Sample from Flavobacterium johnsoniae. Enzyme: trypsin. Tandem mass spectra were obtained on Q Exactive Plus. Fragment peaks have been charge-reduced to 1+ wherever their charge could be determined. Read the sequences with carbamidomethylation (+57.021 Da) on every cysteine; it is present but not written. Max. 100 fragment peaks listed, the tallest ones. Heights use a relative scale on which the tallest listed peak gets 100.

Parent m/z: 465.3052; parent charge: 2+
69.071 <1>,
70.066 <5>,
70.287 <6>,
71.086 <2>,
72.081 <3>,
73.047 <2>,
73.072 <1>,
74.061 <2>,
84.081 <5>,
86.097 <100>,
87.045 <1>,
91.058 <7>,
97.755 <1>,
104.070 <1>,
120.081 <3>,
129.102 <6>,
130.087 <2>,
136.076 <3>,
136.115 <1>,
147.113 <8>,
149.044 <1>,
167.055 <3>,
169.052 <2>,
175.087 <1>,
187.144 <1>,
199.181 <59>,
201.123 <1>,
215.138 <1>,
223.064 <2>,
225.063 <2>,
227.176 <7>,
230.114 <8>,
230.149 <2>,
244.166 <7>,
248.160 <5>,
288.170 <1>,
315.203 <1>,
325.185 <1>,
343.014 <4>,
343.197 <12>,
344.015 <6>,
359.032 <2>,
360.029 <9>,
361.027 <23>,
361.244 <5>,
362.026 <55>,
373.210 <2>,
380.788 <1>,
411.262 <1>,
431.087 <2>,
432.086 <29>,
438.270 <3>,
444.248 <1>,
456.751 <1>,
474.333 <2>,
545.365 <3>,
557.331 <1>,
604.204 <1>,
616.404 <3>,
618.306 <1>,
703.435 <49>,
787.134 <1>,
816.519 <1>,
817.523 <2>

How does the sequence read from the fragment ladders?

The precursor ion (m/z 465.3052, charge 2+) has a neutral mass of 928.596 Da.

Stepping through the y ions from the C-terminus, beginning from water plus a proton (19.018):
y1 147.113: +128.095 = K
y2 248.160: +101.047 = T
y3 361.244: +113.084 = L/I
y4 474.333: +113.089 = L/I
y5 545.365: +71.032 = A
y6 616.404: +71.039 = A
y7 703.435: +87.031 = S
y8 816.519: +113.084 = L/I
Remaining mass between the last y ion and MH+: 113.08 = L/I

The assignment is LISAALLTK, and calculation gives its mass as 928.596 Da. The mass differences alone cannot distinguish L from I.

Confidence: very high, 99%
Fragment matches: 147.11: y1; 248.16: y2; 361.24: y3; 474.33: y4; 545.37: y5; 616.40: y6; 703.44: y7; 816.52: y8; 227.18: b2; 129.10: y1-H2O; 130.09: y1-NH3; 230.15: y2-H2O; 438.27: b5-H2O; 199.18: a2; 187.14: int LT-CO; 201.12: int IS; 215.14: int LT; 230.11: int SAA; 343.20: int ISAA; 74.06: immonium T; 84.08: immonium K-NH3; 86.10: immonium L/I